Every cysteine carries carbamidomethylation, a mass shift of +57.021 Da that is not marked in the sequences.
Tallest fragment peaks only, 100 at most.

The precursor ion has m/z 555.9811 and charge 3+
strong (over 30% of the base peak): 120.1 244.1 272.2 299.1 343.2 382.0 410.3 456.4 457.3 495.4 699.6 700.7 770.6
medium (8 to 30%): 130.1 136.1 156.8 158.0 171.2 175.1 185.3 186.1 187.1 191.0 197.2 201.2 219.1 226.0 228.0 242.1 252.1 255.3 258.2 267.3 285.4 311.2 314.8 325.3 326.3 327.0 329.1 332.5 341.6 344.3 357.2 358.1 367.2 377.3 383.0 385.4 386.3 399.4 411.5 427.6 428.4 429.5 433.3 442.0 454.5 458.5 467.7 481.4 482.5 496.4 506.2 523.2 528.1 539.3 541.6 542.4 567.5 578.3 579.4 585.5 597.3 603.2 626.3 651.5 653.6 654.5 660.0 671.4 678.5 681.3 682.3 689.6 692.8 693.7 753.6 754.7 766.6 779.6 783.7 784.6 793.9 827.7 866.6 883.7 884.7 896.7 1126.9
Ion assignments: 175.1 = y1; 272.2 = y2; 343.2 = y3; 456.4 = y4; 585.5 = y5; 699.6 = y6; 770.6 = y7; 883.7 = y8; 1126.9 = y11; 783.7 = b9; 896.7 = b10; 541.6 = b12(2+); 567.5 = y5-H2O; 410.3 = b5-NH3; 457.3 = y4 M+1; 700.7 = y6 M+1; 784.6 = b9 M+1
Proposed sequence: GALNAISGVLANELAPR (secure)
Molecular formula: C72H124N22O23; Matched intensity: 33%; Backbone bonds with an ion: 9 of 16; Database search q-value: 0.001; Measured neutral mass: 1664.921 Da

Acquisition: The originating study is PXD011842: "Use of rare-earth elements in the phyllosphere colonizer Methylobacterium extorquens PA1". The sample derives from Methylorubrum extorquens PA1. Sample details: strain: PA1; material: bacterial cells. The proteins had been digested by trypsin. Recorded with HCD fragmentation (instrument: Orbitrap Fusion). Low-resolution MS/MS; allow 0.5 m/z on fragment masses.